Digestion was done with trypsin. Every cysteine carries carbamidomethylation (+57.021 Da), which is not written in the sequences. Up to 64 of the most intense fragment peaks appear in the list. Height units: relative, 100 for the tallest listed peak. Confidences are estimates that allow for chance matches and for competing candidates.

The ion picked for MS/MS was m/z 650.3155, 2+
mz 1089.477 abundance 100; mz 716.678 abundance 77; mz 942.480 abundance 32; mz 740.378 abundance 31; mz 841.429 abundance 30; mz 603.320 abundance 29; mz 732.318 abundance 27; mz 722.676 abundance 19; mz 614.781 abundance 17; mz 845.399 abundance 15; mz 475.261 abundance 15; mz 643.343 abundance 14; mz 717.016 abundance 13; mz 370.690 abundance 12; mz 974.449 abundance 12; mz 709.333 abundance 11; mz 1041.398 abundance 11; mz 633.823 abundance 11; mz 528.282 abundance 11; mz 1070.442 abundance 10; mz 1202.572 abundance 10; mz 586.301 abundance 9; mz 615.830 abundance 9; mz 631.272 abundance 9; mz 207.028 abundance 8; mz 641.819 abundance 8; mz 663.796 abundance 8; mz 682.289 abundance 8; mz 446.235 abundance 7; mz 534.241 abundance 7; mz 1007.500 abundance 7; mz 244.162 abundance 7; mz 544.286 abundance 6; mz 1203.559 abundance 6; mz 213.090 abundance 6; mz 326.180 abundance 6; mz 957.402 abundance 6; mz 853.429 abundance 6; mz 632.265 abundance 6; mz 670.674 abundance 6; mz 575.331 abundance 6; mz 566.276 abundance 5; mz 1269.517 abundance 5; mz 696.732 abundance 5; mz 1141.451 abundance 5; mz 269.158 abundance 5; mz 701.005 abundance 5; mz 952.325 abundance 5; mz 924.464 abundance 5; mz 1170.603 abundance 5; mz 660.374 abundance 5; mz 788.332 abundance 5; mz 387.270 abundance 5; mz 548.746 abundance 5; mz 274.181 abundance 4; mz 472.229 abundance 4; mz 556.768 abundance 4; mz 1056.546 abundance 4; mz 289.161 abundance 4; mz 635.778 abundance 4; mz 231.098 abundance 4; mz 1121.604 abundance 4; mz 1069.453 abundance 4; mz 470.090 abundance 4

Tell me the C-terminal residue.
That is arginine (R).

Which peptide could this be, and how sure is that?
EDITTHQSVNR - 99%

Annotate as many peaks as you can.
289.161 is y2, 370.690 is y6^2+, 475.261 is y4, 528.282 is y9^2+, 603.320 is y5, 740.378 is y6, 841.429 is y7, 924.464 is y8-H2O, 942.480 is y8

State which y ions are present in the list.
y2, y4, y5, y6, y7, y8 and y9.

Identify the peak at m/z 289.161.
m/z 289.161 is labelled y2, which refers to the last 2 residues (NR), charge 1+.

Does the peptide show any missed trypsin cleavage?
No site was missed.

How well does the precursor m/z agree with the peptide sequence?
The calculated value is m/z 650.3180, and the resulting error is -3.9 ppm.